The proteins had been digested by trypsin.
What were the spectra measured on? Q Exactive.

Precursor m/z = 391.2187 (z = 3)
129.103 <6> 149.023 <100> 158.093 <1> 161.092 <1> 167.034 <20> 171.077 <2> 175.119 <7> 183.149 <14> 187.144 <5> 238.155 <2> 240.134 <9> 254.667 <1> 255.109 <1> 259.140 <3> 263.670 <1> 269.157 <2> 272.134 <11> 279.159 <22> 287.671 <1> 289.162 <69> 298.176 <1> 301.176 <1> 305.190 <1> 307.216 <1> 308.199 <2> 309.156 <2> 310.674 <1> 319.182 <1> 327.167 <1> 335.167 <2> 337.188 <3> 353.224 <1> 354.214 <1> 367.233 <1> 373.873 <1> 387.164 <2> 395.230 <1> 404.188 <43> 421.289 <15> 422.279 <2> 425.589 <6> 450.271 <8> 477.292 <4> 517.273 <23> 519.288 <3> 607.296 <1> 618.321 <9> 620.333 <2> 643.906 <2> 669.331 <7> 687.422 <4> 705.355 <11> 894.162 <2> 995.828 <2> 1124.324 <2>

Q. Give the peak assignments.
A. 175.119 -> y1 +R | 289.162 -> y2 +N | 404.188 -> y3 +D | 517.273 -> y4 +L | 259.140 -> y4++ | 618.321 -> y5 +T | 705.355 -> y6 +S | 354.214 -> b3 +QKP | 158.093 -> y1-NH3 | 272.134 -> y2-NH3 | 387.164 -> y3-NH3 | 240.134 -> b2-NH3 | 337.188 -> b3-NH3 | 450.271 -> b4-NH3 | 269.157 -> b5-NH3++ | 298.176 -> internal PIS

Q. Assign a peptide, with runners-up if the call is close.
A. QKPISTLDNR
Match probability: 99%